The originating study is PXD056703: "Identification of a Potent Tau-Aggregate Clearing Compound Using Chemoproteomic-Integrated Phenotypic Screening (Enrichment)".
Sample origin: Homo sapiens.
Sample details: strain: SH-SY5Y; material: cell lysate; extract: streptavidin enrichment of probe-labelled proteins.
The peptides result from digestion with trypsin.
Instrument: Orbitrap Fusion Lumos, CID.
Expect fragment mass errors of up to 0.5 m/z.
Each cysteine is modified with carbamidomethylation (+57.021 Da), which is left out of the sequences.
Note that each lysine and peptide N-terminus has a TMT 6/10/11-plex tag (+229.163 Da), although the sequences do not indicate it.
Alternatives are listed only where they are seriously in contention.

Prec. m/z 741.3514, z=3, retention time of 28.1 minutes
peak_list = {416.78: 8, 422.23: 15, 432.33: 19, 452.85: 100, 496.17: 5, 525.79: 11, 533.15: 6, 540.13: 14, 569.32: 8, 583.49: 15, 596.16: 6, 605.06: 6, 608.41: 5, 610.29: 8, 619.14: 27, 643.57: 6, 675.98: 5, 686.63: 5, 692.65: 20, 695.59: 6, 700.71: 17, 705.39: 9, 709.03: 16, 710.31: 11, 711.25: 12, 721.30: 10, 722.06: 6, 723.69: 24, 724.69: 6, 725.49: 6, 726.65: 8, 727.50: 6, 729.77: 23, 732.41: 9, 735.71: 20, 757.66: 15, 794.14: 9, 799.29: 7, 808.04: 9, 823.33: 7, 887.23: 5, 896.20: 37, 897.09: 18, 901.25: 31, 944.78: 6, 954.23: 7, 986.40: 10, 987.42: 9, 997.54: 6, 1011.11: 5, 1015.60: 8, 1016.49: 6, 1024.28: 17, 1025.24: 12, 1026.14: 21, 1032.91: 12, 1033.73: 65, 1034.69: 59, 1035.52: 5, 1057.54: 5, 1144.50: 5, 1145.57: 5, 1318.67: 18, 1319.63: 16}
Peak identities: 422.23: y3 +SCR, 608.41: y5 +GE, 823.33: y7 +NT, 986.40: y8 +Y, 1057.54: y9 +A, 1144.50: y10 +S, 1318.67: y12 +SS, 896.20: y14++ +KD, 432.33: b2 +SD, 452.85: b4++ +KD, 540.13: b6++ +SS, 583.49: b7++ +S, 619.14: b8++ +A, 700.71: b9++ +Y, 757.66: b10++ +N, 808.04: b11++ +T, 901.25: b13++ +GE, 1015.60: b15-H2O++, 735.71: parent-H2O+++, 1319.63: y12 iso1
ID: SDKDSSSAYNTGESCR (confident)
Theoretical neutral mass: 2221.0323 Da
Precursor error: +0.0 ppm
Matched intensity: 43%
Bond coverage: 9 of 15
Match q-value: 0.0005
Precursor neutral mass: 2221.032 Da
Order not fixed by the main ion series: S1-D2, K3-D4, G12-E13, S14-R16